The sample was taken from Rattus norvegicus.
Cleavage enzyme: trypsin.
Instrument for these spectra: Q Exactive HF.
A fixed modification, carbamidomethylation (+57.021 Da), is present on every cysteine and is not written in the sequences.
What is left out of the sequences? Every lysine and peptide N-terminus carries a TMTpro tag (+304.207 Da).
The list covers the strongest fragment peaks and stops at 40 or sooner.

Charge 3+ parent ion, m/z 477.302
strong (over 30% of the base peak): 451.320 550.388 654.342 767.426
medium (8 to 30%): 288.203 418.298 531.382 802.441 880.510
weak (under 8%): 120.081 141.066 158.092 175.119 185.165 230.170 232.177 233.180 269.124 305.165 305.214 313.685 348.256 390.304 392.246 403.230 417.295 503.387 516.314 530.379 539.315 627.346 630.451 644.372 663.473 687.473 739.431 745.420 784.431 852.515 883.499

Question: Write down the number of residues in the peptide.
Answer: 7 amino acid residues.

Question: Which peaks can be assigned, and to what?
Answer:
y1 451.320
y2 550.388
y3 663.473
b1 392.246
b2 539.315
b3 654.342
b4 767.426
b5 880.510
a4 739.431
a5 852.515
imm F 120.081
tag ion 305.214

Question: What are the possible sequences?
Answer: SFDLLVK (confidence 0.99)

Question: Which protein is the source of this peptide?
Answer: Calcyclin-binding protein (Cacybp, Q6AYK6), residues 113 to 119.

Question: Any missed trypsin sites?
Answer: Count: 0.